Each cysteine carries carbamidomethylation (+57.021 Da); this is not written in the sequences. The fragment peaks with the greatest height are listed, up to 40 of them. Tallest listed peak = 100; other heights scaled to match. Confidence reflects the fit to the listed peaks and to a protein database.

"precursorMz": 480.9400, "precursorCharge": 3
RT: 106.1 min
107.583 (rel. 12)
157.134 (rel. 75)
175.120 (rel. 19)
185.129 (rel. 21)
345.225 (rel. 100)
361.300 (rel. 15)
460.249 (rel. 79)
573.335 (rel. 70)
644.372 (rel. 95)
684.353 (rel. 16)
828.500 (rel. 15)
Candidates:
1. LADDVVAIALDGLR - 70%
2. LADDVVALALDGLR - 30%
I/L variants: identical fragment masses.
Assigned peaks, assuming the first: y1 = 175.120, y3 = 345.225, y4 = 460.249, y5 = 573.335, y6 = 644.372, y8 = 828.500, b2 = 185.129, b7 = 684.353, a2 = 157.134

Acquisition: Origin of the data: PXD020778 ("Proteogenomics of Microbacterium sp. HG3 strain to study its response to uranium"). Taxonomy: Microbacterium sp. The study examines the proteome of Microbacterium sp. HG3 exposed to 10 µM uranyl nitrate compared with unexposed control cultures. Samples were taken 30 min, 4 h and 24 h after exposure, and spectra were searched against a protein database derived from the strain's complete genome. Experimental condition: strain: HG3. Peptides were produced with trypsin as the protease. For these measurements the instrument was Q Exactive HF.